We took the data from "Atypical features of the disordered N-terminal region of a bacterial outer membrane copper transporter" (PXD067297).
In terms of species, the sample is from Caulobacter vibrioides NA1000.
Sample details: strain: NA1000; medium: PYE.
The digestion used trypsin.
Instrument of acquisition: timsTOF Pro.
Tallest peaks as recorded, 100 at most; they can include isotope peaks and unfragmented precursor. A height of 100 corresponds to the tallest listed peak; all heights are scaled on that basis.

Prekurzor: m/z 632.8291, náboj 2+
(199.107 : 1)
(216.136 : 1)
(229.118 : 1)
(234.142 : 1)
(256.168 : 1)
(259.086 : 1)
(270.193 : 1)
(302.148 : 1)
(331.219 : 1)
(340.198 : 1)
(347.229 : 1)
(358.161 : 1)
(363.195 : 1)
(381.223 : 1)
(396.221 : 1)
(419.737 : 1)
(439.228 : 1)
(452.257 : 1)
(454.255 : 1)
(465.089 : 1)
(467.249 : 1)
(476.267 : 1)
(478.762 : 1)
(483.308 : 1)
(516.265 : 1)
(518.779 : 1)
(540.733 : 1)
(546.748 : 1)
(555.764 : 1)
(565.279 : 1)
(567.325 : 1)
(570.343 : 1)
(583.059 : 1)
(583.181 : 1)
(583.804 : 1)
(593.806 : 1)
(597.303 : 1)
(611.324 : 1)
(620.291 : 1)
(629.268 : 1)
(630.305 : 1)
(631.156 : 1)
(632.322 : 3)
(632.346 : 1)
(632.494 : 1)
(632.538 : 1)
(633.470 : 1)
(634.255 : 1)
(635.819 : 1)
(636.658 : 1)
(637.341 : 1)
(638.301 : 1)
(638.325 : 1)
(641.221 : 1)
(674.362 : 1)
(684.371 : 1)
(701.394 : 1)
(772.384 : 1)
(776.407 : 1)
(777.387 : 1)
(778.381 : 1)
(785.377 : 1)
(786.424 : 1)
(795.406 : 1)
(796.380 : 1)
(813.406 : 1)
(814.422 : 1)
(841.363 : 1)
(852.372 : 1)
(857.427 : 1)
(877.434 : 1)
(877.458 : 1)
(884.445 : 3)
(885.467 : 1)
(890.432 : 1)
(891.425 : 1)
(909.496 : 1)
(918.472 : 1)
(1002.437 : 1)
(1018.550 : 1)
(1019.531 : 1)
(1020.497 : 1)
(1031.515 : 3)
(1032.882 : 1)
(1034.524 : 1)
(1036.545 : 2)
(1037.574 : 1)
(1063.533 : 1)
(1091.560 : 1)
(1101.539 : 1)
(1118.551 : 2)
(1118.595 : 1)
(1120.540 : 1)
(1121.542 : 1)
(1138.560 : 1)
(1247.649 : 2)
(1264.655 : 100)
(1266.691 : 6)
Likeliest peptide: VEELRGEAFSK (prob. 0.90)
Theoretical neutral mass: 1263.6459 Da
Precursor mass error: -1.8 ppm
Share of listed intensity explained: 74%
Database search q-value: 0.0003
Protein's organism: Caulobacter vibrioides
Observed mass: 1263.644 Da
Interpreted peaks: 216.136 y2-H2O, 229.118 b2, 234.142 y2, 358.161 b3, 452.257 y4, 454.255 y8^2, 516.265 b9^2, 518.779 y9^2, 638.325 y6, 684.371 b6, 776.407 y7-H2O, 777.387 y7-NH3, 795.406 b7-H2O, 796.380 b7-NH3, 813.406 b7, 884.445 b8, 1018.550 y9-H2O, 1019.531 y9-NH3, 1031.515 b9, 1036.545 y9, 1101.539 b10-NH3, 1118.551 b10, 1264.655 parent